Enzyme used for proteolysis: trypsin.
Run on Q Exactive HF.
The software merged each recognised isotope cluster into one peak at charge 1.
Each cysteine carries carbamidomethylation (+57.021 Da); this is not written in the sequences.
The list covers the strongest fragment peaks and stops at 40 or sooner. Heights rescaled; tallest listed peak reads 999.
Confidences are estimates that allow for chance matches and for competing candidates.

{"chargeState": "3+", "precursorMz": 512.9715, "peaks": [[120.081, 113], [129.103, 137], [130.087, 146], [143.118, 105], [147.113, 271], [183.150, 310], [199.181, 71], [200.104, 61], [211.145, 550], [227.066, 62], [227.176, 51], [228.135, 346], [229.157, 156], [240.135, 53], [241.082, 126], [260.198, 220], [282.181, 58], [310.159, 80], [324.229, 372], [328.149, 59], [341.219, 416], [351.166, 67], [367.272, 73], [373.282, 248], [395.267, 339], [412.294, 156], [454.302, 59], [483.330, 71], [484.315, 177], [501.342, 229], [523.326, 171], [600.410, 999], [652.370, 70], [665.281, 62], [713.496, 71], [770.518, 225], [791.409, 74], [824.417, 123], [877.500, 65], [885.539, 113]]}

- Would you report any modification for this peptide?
  Modifications to report: none.

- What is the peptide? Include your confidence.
  PLIAQEDGIVQLIK
Reliability: 0.99
Close rivals: none close

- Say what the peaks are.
  129.103 y1-H2O+
130.087 y1-NH3+
147.113 y1+
183.150 a2+
199.181 LI-CO internal
200.104 AQ internal
211.145 b2+
227.176 LI internal
228.135 VQ internal
260.198 y2+
324.229 b3+
341.219 IVQ internal
367.272 a4+
373.282 y3+
395.267 b4+
454.302 IVQL internal
483.330 y4-H2O+
484.315 y4-NH3+
501.342 y4+
523.326 b5+
600.410 y5+
652.370 b6+
713.496 y6+
770.518 y7+
824.417 b8+
885.539 y8+

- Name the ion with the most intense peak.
  m/z 600.410 = y5+; the last 5 residues (VQLIK), charge 1+.